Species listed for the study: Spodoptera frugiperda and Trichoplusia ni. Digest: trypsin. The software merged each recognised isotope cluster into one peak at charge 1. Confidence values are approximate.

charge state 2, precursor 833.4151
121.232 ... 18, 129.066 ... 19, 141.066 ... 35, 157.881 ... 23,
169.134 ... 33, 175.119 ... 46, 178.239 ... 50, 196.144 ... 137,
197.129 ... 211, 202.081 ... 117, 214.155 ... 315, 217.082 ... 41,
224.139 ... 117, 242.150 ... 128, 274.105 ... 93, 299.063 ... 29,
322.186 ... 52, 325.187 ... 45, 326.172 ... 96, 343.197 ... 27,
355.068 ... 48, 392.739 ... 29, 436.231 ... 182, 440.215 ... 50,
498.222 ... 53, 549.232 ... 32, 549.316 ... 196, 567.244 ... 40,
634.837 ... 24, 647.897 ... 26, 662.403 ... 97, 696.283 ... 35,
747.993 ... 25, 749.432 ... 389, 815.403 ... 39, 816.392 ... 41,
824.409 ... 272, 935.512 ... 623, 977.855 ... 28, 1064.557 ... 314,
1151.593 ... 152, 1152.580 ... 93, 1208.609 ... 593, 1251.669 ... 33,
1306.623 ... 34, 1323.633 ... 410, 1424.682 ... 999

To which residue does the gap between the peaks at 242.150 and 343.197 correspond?
Taking the difference yields 101.047, in agreement with threonine (T), residue mass 101.048.

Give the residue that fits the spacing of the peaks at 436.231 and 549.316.
Gap: 113.085 | Match: leucine or isoleucine (L/I) | Residue mass: 113.084

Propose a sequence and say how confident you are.
QLTDGSEWSLLNFR
Confidence: 0.99

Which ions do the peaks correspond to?
1424.682  y12
935.512  y7
1208.609  y10
1323.633  y11
749.432  y6
214.155  a2
1064.557  y8
824.409  parent-H2O^2
549.316  y4
436.231  y3
1151.593  y9
242.150  b2
224.139  b2-H2O
662.403  y5
326.172  b3-NH3
274.105  internal TDG
498.222  b5-NH3
322.186  y2
440.215  b4-H2O
175.119  y1
325.187  b3-H2O
217.082  internal TD
343.197  b3

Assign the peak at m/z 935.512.
m/z: 935.512 | Ion: y7 | Description: the last 7 residues (WSLLNFR), charge 1+